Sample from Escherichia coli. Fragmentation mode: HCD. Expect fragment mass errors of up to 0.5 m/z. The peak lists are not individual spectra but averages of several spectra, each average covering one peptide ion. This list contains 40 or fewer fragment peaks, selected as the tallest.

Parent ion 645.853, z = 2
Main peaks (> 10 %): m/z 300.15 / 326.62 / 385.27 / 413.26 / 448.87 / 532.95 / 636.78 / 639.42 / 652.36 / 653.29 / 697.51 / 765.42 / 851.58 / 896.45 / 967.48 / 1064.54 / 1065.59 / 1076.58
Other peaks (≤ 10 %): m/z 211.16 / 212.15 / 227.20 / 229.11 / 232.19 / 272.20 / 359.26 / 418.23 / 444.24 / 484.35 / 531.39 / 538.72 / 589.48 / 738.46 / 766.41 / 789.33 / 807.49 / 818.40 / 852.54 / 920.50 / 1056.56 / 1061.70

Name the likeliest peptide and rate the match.
LLPAMLPHGEGR 0.99

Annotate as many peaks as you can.
b2 227.20
y2 232.19
y6^2 326.62
y4 418.23
y8^2 448.87
y9^2 484.35
y10^2 532.95
y11^2 589.48
precursor-H2O^2 636.78
b6 639.42
y6 652.36
y6 M+1 653.29
y7 765.42
y7 M+1 766.41
y8 896.45
y9 967.48
y10 1064.54
y10 M+1 1065.59

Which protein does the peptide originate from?
Uncharacterized oxidoreductase YbbO (ybbO, P0AFP4), residues 129 to 140.

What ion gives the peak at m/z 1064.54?
For m/z 1064.54, the assignment is y10: the last 10 residues (PAMLPHGEGR), charge 1+.